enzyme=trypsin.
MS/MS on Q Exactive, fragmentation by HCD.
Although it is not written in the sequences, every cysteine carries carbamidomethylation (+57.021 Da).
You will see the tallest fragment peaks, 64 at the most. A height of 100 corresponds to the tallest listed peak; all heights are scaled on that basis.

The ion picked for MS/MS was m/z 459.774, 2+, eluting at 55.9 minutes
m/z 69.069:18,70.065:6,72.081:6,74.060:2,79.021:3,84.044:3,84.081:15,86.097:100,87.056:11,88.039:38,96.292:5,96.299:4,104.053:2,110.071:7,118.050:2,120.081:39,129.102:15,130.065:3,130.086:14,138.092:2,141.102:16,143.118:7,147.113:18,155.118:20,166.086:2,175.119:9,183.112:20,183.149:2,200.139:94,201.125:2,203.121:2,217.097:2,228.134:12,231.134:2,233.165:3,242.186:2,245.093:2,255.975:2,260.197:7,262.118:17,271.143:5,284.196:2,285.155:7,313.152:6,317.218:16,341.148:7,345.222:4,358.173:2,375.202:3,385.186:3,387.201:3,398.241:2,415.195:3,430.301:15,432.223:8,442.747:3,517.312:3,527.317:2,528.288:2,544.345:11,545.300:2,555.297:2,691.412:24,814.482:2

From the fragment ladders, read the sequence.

Charge 2+ and m/z 459.774 put the neutral mass of the precursor at 917.533 Da.

Series: y; read from: C-terminus; start: water plus a proton (19.018):
y1 147.113: +128.095 = K
y2 260.197: +113.084 = L/I
y3 317.218: +57.021 = G
y4 430.301: +113.083 = L/I
y5 544.345: +114.044 = N
y6 691.412: +147.067 = F
Final y -> MH+: 227.13 = a mass that would fit A + R, or L/I + N, or Q + V

From a start of one proton (1.007), the b ions read from the N-terminal end:
b2 228.134: +227.127 = a mass that would fit A + R, or L/I + N, or Q + V
b3 375.202: +147.068 = F

What the steps support is {227.127}FNLGLK; they leave the rest open. I and L are not distinguished.

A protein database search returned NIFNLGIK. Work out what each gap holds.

- NI: calculated 227.127, observed 227.127
Whole peptide: calculated 917.533 Da, measured 917.533.

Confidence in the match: very strong, 99%
Annotated peaks: imm(K-NH3) at 84.08, imm(L/I) at 86.10, a1 at 87.06, imm(F) at 120.08, y1-H2O at 129.10, y1-NH3 at 130.09, y1 at 147.11, a2 at 200.14, b2 at 228.13, y2-H2O at 242.19, y2 at 260.20, internal FN at 262.12, internal LGI at 284.20, internal NLG at 285.16, y3 at 317.22, b3-NH3 at 358.17, b3 at 375.20, internal NLGI at 398.24, y4 at 430.30, internal FNLG at 432.22, y5-NH3 at 527.32, y5 at 544.35, y6 at 691.41